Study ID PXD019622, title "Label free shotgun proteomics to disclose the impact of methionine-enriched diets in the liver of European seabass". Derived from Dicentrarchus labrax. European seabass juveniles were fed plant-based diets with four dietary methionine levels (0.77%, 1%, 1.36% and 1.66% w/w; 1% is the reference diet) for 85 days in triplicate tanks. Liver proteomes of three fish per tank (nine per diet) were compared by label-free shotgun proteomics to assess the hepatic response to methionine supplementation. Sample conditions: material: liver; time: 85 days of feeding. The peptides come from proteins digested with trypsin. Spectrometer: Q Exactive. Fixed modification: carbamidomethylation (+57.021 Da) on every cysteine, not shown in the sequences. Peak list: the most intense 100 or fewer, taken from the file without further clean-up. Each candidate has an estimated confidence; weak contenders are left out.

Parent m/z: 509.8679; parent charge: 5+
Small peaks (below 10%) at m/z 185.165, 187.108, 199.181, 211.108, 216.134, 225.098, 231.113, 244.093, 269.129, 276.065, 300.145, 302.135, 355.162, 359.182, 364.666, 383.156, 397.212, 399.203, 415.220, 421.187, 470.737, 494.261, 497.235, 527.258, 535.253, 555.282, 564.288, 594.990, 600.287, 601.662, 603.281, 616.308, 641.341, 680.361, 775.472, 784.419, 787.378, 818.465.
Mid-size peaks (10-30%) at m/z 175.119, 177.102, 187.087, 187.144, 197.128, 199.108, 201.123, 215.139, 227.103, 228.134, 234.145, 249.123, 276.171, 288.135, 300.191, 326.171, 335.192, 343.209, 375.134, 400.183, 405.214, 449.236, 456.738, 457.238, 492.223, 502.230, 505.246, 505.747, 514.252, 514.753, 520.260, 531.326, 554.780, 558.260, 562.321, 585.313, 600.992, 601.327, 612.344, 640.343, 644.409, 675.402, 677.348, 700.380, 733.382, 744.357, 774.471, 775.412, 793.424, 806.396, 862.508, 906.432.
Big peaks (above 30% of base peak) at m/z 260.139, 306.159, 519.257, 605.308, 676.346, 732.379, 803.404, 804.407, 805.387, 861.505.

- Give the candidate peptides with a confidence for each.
  FKENPEPDRASIYHSVIINTSK
Assignment confidence: confident, 99%

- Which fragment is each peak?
  234.145 = y(2), 335.192 = y(3), 449.236 = y(4), 562.321 = y(5), 675.402 = y(6), 774.471 = y(7), 861.505 = y(8), 600.992 = y(16)(3+), 276.171 = b(2), 405.214 = b(3), 519.257 = b(4), 616.308 = b(5), 216.134 = y(2)-18, 502.230 = b(4)-17, 300.145 = b(5)-17(2+), 364.666 = b(6)-17(2+), 300.191 = int SVI, 527.258 = int PDRAS, 640.343 = int PDRASI, 520.260 = b(4)+i, 601.327 = y(16)(3+)+i, 601.662 = y(16)(3+)+2i, 641.341 = int PDRASI+i, 775.472 = y(7)+i, 862.508 = y(8)+i

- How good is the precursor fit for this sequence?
  Expected m/z 509.8667; deviation +2.3 ppm.